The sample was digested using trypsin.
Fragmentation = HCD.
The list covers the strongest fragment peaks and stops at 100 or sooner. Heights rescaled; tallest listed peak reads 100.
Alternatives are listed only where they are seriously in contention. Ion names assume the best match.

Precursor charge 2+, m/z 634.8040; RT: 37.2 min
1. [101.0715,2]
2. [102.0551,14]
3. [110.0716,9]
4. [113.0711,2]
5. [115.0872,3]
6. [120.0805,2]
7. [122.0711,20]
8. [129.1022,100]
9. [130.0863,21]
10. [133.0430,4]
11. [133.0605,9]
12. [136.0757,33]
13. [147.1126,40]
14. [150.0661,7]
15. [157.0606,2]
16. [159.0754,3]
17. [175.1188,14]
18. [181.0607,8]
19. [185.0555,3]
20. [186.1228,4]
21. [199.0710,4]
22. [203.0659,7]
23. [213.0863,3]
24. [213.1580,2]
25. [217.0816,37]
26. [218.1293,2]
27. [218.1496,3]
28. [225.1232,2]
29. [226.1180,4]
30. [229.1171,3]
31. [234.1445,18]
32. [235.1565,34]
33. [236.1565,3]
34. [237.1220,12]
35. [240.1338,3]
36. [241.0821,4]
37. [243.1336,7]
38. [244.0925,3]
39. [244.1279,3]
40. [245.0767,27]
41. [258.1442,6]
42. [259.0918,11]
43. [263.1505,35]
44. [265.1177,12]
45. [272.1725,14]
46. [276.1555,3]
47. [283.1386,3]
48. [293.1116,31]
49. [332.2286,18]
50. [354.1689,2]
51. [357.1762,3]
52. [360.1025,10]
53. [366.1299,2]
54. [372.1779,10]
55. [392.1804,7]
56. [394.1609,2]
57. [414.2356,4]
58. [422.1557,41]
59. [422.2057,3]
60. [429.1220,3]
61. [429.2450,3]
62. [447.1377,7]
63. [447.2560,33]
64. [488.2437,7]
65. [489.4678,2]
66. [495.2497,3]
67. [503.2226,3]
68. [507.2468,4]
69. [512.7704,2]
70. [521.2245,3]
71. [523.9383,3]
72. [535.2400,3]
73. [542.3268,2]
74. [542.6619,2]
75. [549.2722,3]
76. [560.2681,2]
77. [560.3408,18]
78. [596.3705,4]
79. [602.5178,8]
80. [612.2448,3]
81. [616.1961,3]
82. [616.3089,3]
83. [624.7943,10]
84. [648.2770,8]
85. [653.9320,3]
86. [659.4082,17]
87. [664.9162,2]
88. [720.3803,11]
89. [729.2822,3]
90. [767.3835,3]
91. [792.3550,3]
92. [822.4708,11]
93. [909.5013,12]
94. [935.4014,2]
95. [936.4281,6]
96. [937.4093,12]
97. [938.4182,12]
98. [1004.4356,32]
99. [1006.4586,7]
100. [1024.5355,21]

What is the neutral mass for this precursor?
The expression (m/z − 1.00728) × 2 evaluates to 1267.593 Da.

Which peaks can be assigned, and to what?
102.0551 is E immonium, 129.1022 is y1-H2O, 130.0863 is y1-NH3, 136.0757 is Y immonium, 147.1126 is y1, 217.0816 is a2, 245.0767 is b2, 332.2286 is y3, 360.1025 is b3, 366.1299 is internal DSY, 414.2356 is internal IN[+0.9840]GK, 429.1220 is b4-H2O, 429.2450 is y4-H2O, 447.1377 is b4, 447.2560 is y4, 512.7704 is y9^2, 560.3408 is y5, 659.4082 is y6, 822.4708 is y7, 909.5013 is y8, 1024.5355 is y9

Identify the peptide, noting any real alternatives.
* DEDSYVIN[+0.9840]GKK: 99%